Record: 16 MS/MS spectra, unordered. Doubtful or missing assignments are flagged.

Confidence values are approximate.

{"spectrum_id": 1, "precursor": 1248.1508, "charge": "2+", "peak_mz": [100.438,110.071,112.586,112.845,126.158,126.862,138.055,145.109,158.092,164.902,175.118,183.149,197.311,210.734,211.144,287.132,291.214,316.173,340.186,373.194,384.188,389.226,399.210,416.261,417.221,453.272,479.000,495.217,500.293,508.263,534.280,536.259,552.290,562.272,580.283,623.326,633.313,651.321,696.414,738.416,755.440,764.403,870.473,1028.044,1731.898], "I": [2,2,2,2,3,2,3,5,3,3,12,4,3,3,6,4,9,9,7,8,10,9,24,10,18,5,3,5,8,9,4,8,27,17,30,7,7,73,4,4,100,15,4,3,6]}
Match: (+144.10)-GNTYALPTGQVPGQPDPLELQR [0.90]
Modifications: an iTRAQ 4-plex tag on the N-terminus; Intensity explained: 83%
Ions assigned: 145.109 cleaved tag, 158.092 y1-NH3, 175.118 y1, 183.149 int LP-CO, 211.144 int LP, 287.132 int TGQ, 316.173 b2, 340.186 int PLE, 384.188 int PTGQ, 389.226 a3, 399.210 b3-H2O, 416.261 y3, 417.221 b3, 453.272 int PLEL, 495.217 int PGQPD, 552.290 a4, 562.272 b4-H2O, 580.283 b4, 623.326 a5, 633.313 b5-H2O, 651.321 b5, 738.416 y6-NH3, 755.440 y6, 764.403 b6, 870.473 y7, 1731.898 y16

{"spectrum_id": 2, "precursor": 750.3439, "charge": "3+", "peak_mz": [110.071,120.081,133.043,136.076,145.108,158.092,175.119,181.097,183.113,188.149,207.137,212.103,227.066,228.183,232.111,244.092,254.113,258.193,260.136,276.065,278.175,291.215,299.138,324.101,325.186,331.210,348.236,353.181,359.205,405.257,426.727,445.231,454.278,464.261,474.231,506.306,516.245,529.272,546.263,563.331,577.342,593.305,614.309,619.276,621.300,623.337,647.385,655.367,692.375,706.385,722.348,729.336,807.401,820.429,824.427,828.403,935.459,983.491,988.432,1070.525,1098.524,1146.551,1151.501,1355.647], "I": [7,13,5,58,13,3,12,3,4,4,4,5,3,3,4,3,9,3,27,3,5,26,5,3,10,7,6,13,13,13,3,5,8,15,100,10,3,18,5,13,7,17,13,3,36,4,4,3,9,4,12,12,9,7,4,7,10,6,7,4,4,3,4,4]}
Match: (+144.10)-FTAVEDQYYC(+57.02)VDC(+57.02)YK(+144.10) [0.99]
Modifications: an iTRAQ 4-plex tag on the N-terminus, carbamidomethylation on C10, carbamidomethylation on C13 and an iTRAQ 4-plex tag on K15; Intensity explained: 35%; Protein match: Four and a half LIM domains protein 1 (Fhl1, P97447)
Ions assigned: 120.081 immonium F, 133.043 immonium C(cam), 136.076 immonium Y, 145.108 cleaved tag, 291.215 y1, 454.278 y2, 464.261 b3, 563.331 b4, 614.309 y3, 692.375 b5, 729.336 y4, 807.401 b6, 828.403 y5, 935.459 b7, 988.432 y6, 1070.525 a8, 1098.524 b8, 1151.501 y7

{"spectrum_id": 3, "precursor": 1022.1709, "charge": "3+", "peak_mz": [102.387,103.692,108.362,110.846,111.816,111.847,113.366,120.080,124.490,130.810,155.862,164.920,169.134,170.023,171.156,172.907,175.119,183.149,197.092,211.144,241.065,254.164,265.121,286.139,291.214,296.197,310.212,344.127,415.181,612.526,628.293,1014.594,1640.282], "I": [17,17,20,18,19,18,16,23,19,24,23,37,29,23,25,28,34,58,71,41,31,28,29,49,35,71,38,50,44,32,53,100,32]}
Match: (+42.01)-TAAENVC(+57.02)YTLINVPMDSEPPSEISLK(+144.10) [0.60] or none of these [0.40]
Ions assigned: 197.092 b2-H2O, 286.139 b3, 291.214 y1, 344.127 int PMD, 415.181 b4, 628.293 b6, 1014.594 y8

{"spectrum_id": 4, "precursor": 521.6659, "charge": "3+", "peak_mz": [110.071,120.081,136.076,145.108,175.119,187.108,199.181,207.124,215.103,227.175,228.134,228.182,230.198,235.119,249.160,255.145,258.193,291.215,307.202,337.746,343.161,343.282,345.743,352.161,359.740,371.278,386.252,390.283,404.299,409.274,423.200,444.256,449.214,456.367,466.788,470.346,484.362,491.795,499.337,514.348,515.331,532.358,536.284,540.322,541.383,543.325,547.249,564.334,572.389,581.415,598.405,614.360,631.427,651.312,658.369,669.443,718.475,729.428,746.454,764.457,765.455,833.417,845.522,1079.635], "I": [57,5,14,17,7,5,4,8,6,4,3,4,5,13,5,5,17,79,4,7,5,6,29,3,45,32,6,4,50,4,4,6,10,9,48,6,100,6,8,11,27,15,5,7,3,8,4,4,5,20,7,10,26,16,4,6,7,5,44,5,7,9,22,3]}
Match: (+144.10)-LILPHVDVQLK(+144.10) [0.99]
Modifications: an iTRAQ 4-plex tag on the N-terminus and an iTRAQ 4-plex tag on K11; Intensity explained: 78%; Protein match: Isocitrate dehydrogenase [NADP], mitochondrial (Idh2, P54071)
Ions assigned: 110.071 immonium H, 145.108 cleaved tag, 187.108 int VD-CO, 199.181 int IL-CO, 207.124 int PH-CO, 215.103 int VD, 227.175 int IL, 228.134 int VQ, 230.198 a1, 235.119 int PH, 258.193 b1, 291.215 y1, 343.161 int DVQ, 343.282 a2, 352.161 int HVD, 359.740 b5²⁺, 371.278 b2, 404.299 y2, 409.274 b6²⁺, 449.214 int PHVD, 456.367 a3, 466.788 b7²⁺, 484.362 b3, 491.795 y7²⁺, 514.348 y3-H2O, 515.331 y3-NH3, 532.358 y3, 540.322 y8²⁺, 581.415 b4, 631.427 y4, 718.475 b5, 729.428 y5-NH3, 746.454 y5, 845.522 y6, 1079.635 y8

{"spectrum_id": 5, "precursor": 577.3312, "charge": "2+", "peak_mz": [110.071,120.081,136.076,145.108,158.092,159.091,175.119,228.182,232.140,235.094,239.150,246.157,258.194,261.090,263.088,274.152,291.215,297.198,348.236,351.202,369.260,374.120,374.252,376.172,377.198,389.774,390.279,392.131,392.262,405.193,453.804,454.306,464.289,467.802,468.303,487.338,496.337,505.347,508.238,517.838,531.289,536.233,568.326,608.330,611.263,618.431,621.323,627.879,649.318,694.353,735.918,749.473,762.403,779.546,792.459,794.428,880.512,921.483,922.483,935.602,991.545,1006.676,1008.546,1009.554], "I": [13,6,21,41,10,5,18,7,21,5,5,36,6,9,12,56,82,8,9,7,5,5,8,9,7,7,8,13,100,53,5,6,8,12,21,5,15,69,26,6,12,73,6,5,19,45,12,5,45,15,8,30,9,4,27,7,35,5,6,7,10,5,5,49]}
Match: (+144.10)-EMMLLTK(+144.10) [0.99]
Modifications: an iTRAQ 4-plex tag on the N-terminus and an iTRAQ 4-plex tag on K7; Intensity explained: 63%; Protein match: Fibrous sheath-interacting protein 2 (Fsip2, A2ARZ3)
Ions assigned: 145.108 cleaved tag, 235.094 int MM-CO, 246.157 a1, 263.088 int MM, 274.152 b1, 291.215 y1, 374.252 y2-H2O, 376.172 int MML, 377.198 a2, 392.262 y2, 405.193 b2, 487.338 y3-H2O, 505.347 y3, 508.238 a3, 536.233 b3, 568.326 precursor-H2O²⁺, 618.431 y4, 621.323 a4, 649.318 b4, 749.473 y5, 762.403 b5, 880.512 y6

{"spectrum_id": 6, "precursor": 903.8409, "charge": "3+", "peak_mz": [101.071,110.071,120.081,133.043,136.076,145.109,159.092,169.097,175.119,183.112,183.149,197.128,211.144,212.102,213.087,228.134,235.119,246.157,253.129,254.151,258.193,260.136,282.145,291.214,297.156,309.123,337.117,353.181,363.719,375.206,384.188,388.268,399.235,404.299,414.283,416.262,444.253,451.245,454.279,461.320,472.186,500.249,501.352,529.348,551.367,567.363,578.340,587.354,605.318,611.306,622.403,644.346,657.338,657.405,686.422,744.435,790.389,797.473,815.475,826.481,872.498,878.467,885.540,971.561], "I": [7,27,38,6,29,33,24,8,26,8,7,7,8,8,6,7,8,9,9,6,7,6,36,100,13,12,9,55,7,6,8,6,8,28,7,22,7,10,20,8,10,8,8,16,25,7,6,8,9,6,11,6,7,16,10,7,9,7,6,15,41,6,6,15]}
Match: (+144.10)-ISALQSAGVVVSMSPAQLGTTIYK(+144.10) [0.99]
Modifications: an iTRAQ 4-plex tag on the N-terminus and an iTRAQ 4-plex tag on K24; Intensity explained: 42%; Protein match: Succinate--CoA ligase [ADP/GDP-forming] subunit alpha, mitochondrial (Suclg1, Q9WUM5)
Ions assigned: 101.071 immonium Q, 136.076 immonium Y, 145.109 cleaved tag, 228.134 int AGV, 258.193 b1, 291.214 y1, 297.156 int PAQ, 384.188 int SPAQ, 388.268 a3, 416.262 b3, 454.279 y2, 501.352 a4, 529.348 b4, 567.363 y3, 657.405 b5, 744.435 b6, 797.473 b7-H2O, 815.475 b7, 826.481 y6, 872.498 b8, 971.561 b9

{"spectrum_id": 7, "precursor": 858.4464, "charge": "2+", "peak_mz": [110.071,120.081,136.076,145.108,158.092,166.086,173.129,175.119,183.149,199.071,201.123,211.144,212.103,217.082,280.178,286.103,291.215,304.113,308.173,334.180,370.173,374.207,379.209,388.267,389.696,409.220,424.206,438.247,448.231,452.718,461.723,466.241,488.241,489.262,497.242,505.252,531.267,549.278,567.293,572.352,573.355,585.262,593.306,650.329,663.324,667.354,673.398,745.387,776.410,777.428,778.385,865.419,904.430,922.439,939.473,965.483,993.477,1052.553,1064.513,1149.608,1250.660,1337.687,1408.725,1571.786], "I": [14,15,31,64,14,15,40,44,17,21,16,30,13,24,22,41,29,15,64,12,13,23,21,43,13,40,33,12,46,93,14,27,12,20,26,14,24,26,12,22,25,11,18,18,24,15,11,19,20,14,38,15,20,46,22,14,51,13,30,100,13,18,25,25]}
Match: (+144.10)-YASTPLYLGATAGMR [0.99]
Modifications: an iTRAQ 4-plex tag on the N-terminus; Intensity explained: 43%; Protein match: Ectonucleoside triphosphate diphosphohydrolase 2 (Entpd2, O55026)
Ions assigned: 136.076 immonium Y, 145.108 cleaved tag, 158.092 y1-NH3, 175.119 y1, 280.178 a1, 308.173 b1, 374.207 int PLY, 379.209 b2, 438.247 a3, 448.231 b3-H2O, 461.723 y9-NH3²⁺, 466.241 b3, 549.278 b4-H2O, 567.293 b4, 663.324 y7, 776.410 y8, 777.428 b6, 922.439 y9-NH3, 939.473 y9, 1052.553 y10, 1149.608 y11, 1250.660 y12, 1337.687 y13, 1408.725 y14

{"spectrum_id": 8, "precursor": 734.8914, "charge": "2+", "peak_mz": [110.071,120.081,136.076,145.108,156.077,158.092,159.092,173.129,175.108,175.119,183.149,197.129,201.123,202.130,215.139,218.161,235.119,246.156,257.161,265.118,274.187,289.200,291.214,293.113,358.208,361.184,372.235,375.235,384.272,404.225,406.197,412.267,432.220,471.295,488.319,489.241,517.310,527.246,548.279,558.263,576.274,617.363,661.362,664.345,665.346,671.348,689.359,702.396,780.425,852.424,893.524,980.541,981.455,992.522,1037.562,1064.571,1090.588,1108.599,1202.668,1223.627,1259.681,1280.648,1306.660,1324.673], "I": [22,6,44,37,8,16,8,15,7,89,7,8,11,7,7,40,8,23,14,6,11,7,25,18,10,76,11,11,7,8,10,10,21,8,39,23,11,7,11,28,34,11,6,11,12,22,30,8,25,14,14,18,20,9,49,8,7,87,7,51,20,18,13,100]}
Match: (+144.10)-TDAGSLYELTVR [0.99]
Modifications: an iTRAQ 4-plex tag on the N-terminus; Intensity explained: 71%; Protein match: F-box only protein 2 (Fbxo2, Q80UW2)
Ions assigned: 136.076 immonium Y, 145.108 cleaved tag, 158.092 y1-NH3, 173.129 int SL-CO, 175.119 y1, 197.129 int LT-H2O, 201.123 int SL, 215.139 int LT, 218.161 a1, 246.156 b1, 257.161 y2-NH3, 265.118 int YE-CO, 274.187 y2, 293.113 int YE, 358.208 y3-NH3, 361.184 b2, 375.235 y3, 404.225 a3, 406.197 int LYE, 432.220 b3, 471.295 y4-NH3, 488.319 y4, 489.241 b4, 548.279 a5, 558.263 b5-H2O, 576.274 b5, 617.363 y5, 661.362 a6, 671.348 b6-H2O, 689.359 b6, 780.425 y6, 852.424 b7, 980.541 y8, 1037.562 y9, 1090.588 y10-H2O, 1108.599 y10, 1223.627 y11

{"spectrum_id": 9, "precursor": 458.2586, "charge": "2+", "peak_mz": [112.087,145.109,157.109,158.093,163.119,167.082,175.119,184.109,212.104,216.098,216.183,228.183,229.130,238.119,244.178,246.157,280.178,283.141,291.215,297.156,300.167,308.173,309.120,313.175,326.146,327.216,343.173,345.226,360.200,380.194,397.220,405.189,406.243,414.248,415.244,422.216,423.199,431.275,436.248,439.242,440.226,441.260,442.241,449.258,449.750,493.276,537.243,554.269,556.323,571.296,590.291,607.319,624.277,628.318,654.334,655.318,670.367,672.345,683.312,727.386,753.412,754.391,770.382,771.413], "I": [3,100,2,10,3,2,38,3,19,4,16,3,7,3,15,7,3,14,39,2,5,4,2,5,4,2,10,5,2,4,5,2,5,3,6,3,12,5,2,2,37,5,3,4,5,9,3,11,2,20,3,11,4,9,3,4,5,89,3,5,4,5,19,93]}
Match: (+144.10)-VTNPNAR [0.99]
Modifications: an iTRAQ 4-plex tag on the N-terminus; Intensity explained: 62%; Protein match: Large ribosomal subunit protein eL32 (Rpl32, P62911)
Ions assigned: 112.087 immonium R-NH3, 145.109 cleaved tag, 157.109 y1-H2O, 158.093 y1-NH3, 175.119 y1, 184.109 int NP-CO, 212.104 int NP, 216.098 int TN, 216.183 a1, 229.130 y4²⁺, 244.178 b1, 246.157 y2, 283.141 int PNA, 326.146 int NPN, 327.216 b2-H2O, 343.173 y3-NH3, 345.226 b2, 360.200 y3, 431.275 a3, 439.242 y4-H2O, 440.226 y4-NH3, 441.260 b3-H2O, 442.241 b3-NH3, 449.258 precursor-H2O²⁺, 449.750 precursor-NH3²⁺, 554.269 y5-NH3, 556.323 b4, 571.296 y5, 654.334 y6-H2O, 655.318 y6-NH3, 670.367 b5, 672.345 y6

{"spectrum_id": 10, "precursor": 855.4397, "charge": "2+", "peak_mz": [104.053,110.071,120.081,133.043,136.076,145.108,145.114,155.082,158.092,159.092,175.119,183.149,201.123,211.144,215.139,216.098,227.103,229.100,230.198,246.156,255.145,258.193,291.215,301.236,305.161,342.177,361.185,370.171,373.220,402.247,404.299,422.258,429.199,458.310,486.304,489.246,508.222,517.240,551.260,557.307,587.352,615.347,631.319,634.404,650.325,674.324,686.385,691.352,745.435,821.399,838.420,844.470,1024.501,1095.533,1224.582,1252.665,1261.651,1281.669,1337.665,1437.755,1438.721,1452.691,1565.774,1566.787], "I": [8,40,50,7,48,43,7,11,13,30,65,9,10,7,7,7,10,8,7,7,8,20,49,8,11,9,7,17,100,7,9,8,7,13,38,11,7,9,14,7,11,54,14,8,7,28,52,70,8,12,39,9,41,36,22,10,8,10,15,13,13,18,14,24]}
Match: (+144.10)-LDLEAWFPGSGAFR [0.99]
Modifications: an iTRAQ 4-plex tag on the N-terminus; Intensity explained: 65%; Protein match: Serine--tRNA ligase, cytoplasmic (Sars1, P26638)
Ions assigned: 120.081 immonium F, 145.108 cleaved tag, 155.082 int PG, 158.092 y1-NH3, 159.092 immonium W, 175.119 y1, 216.098 int SGA, 230.198 a1, 258.193 b1, 305.161 y2-NH3, 370.171 int PGSGA, 373.220 b2, 429.199 int DLEA, 458.310 a3, 486.304 b3, 517.240 int PGSGAF, 587.352 a4, 615.347 b4, 674.324 y7-NH3, 686.385 b5, 691.352 y7, 821.399 y8-NH3, 838.420 y8, 1024.501 y9, 1095.533 y10, 1224.582 y11, 1337.665 y12, 1452.691 y13

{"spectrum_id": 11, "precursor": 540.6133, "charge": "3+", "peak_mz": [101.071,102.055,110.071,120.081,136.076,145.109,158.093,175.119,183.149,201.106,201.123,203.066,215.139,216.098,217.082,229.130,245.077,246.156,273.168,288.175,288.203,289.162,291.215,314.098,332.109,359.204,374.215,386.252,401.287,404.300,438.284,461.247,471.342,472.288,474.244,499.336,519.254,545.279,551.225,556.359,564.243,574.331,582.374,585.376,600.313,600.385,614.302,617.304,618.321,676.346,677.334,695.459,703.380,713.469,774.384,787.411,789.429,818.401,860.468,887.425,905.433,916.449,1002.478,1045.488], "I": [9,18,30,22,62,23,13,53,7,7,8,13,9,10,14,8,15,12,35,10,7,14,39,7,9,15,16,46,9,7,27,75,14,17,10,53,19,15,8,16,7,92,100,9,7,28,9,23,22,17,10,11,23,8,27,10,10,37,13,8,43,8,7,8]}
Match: (+144.10)-QSNASQALC(+57.02)DIIR [0.90]
Modifications: an iTRAQ 4-plex tag on the N-terminus and carbamidomethylation on C9; Intensity explained: 17%; Protein match: Serine/threonine-protein phosphatase 6 regulatory subunit 2 (Ppp6r2, Q8R3Q2)
Ions assigned: 101.071 immonium Q, 145.109 cleaved tag, 158.093 y1-NH3, 175.119 y1, 273.168 b1, 288.203 y2, 401.287 y3, 474.244 b3, 545.279 b4, 614.302 b5-H2O, 676.346 y5, 789.429 y6, 860.468 y7

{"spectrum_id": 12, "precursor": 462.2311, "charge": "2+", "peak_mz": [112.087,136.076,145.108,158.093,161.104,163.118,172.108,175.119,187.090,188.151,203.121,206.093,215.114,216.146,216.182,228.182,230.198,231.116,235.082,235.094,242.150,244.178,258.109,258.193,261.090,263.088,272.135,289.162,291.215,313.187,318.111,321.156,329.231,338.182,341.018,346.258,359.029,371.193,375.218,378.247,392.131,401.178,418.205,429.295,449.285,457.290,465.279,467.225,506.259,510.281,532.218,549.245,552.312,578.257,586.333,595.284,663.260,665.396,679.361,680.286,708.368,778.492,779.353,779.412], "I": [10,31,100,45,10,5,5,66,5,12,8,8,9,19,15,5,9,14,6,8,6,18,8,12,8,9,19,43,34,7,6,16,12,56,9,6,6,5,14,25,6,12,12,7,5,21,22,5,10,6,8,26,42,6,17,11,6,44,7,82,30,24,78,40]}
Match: (+144.10)-VMMEGGR [0.99]
Modifications: an iTRAQ 4-plex tag on the N-terminus; Intensity explained: 41%; Protein match: Polyadenylate-binding protein 1 (Pabpc1, P29341)
Ions assigned: 112.087 immonium R-NH3, 145.108 cleaved tag, 158.093 y1-NH3, 175.119 y1, 215.114 y2-NH3, 216.182 a1, 244.178 b1, 272.135 y3-NH3, 289.162 y3, 318.111 int MEG, 375.218 b2, 392.131 int MME, 401.178 y4-NH3, 418.205 y4, 506.259 b3, 532.218 y5-NH3, 549.245 y5, 663.260 y6-NH3, 680.286 y6

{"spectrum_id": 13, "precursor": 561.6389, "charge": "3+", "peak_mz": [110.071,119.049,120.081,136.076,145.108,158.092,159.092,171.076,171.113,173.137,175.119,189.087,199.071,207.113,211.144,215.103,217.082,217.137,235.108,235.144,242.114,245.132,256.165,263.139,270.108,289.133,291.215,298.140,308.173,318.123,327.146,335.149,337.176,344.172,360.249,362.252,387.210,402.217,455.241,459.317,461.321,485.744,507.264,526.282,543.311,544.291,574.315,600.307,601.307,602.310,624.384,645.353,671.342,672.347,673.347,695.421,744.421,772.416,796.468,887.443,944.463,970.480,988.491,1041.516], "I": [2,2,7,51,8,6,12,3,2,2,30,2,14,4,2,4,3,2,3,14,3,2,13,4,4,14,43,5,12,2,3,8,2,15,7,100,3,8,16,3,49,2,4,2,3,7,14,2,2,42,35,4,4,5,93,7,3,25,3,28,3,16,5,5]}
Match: (+144.10)-YFFAVDTAYVAK(+144.10) [0.99]
Modifications: an iTRAQ 4-plex tag on the N-terminus and an iTRAQ 4-plex tag on K12; Intensity explained: 77%; Protein match: Protein YIF1A (Yif1a, Q91XB7)
Ions assigned: 120.081 immonium F, 136.076 immonium Y, 145.108 cleaved tag, 171.113 int AV, 189.087 int DT-CO, 199.071 int DT-H2O, 207.113 int AY-CO, 215.103 int VD, 217.082 int DT, 235.108 int AY, 235.144 int YV-CO, 263.139 int YV, 291.215 y1, 308.173 b1, 362.252 y2, 455.241 b2, 461.321 y3, 574.315 a3, 602.310 b3, 624.384 y4, 645.353 a4, 673.347 b4, 695.421 y5, 744.421 a5, 772.416 b5, 796.468 y6, 887.443 b6, 970.480 b7-H2O, 988.491 b7, 1041.516 b8-H2O

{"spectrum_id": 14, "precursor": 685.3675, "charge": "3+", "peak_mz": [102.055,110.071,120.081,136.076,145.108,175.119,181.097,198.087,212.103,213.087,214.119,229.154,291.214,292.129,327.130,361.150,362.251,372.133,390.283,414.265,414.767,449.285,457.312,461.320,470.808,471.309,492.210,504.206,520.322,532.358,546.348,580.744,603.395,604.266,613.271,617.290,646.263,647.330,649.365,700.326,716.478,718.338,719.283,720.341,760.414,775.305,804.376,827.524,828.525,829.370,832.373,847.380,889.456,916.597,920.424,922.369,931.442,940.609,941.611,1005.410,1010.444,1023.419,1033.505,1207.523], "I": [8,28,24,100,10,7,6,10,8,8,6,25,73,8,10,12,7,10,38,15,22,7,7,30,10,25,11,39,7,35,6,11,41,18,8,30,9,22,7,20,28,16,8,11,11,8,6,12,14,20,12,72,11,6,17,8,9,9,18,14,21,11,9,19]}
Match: (+144.10)-DEDITEYQSILAAAVK(+144.10) [0.99]
Modifications: an iTRAQ 4-plex tag on the N-terminus and an iTRAQ 4-plex tag on K16; Intensity explained: 54%; Protein match: Glutathione S-transferase kappa 1 (Gstk1, Q9DCM2)
Ions assigned: 102.055 immonium E, 136.076 immonium Y, 145.108 cleaved tag, 214.119 int AAA, 291.214 y1, 292.129 int YQ, 390.283 y2, 461.320 y3, 504.206 b3, 532.358 y4, 603.395 y5, 617.290 b4, 700.326 b5-H2O, 716.478 y6, 718.338 b5, 829.370 b6-H2O, 847.380 b6, 916.597 y8, 1010.444 b7, 1207.523 b9-H2O

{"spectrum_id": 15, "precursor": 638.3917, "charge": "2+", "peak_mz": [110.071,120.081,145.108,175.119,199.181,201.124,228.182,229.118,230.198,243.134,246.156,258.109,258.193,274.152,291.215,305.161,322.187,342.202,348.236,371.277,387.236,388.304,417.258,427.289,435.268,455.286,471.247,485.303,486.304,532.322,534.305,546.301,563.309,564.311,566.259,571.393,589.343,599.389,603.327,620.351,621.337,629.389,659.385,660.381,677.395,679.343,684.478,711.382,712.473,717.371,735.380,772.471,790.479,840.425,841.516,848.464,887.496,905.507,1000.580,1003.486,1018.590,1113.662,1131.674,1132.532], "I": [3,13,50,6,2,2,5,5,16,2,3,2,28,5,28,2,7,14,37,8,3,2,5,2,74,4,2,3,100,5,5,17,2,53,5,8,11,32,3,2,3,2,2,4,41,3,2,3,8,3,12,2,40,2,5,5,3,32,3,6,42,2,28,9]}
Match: (+144.10)-ILDLIESGK(+144.10) [0.99]
Modifications: an iTRAQ 4-plex tag on the N-terminus and an iTRAQ 4-plex tag on K9; Intensity explained: 79%; Protein match: Aldehyde dehydrogenase 1A1 (Aldh1a1, P24549)
Ions assigned: 145.108 cleaved tag, 201.124 int LD-CO, 229.118 int LD, 230.198 a1, 243.134 int IE, 258.193 b1, 291.215 y1, 342.202 int LDL, 348.236 y2, 371.277 b2, 417.258 y3-H2O, 435.268 y3, 455.286 int LDLI, 471.247 int DLIE, 486.304 b3, 546.301 y4-H2O, 564.311 y4, 571.393 a4, 599.389 b4, 629.389 precursor-H2O²⁺, 659.385 y5-H2O, 677.395 y5, 684.478 a5, 712.473 b5, 772.471 y6-H2O, 790.479 y6, 841.516 b6, 887.496 y7-H2O, 905.507 y7, 1000.580 y8-H2O, 1018.590 y8

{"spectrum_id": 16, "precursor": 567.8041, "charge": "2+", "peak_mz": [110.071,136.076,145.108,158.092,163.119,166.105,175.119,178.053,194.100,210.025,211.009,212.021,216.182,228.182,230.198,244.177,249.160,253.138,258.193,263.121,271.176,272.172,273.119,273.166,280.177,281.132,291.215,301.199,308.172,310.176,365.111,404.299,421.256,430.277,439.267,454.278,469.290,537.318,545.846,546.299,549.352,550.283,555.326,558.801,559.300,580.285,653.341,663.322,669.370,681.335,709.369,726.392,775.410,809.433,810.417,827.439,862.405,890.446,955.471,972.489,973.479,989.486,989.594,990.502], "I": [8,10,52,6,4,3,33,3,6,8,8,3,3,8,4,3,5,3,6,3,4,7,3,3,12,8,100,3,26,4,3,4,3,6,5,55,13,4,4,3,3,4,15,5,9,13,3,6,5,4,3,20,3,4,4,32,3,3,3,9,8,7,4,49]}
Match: (+144.10)-YTGNTYK(+144.10) [0.99]
Modifications: an iTRAQ 4-plex tag on the N-terminus and an iTRAQ 4-plex tag on K7; Intensity explained: 56%; Protein match: Fibronectin (Fn1, P11276)
Ions assigned: 136.076 immonium Y, 145.108 cleaved tag, 273.119 int TGN, 280.177 a1, 291.215 y1, 308.172 b1, 454.278 y2, 537.318 y3-H2O, 555.326 y3, 558.801 precursor-H2O²⁺, 580.285 b4, 653.341 a5, 663.322 b5-H2O, 669.370 y4, 681.335 b5, 709.369 y5-NH3, 726.392 y5, 809.433 y6-H2O, 810.417 y6-NH3, 827.439 y6

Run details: The sample was obtained from Mus musculus. Sample details: material: sperm; itraq mix: Cmtm4 knockout and wild type. enzyme=trypsin. The spectra were recorded on Q Exactive.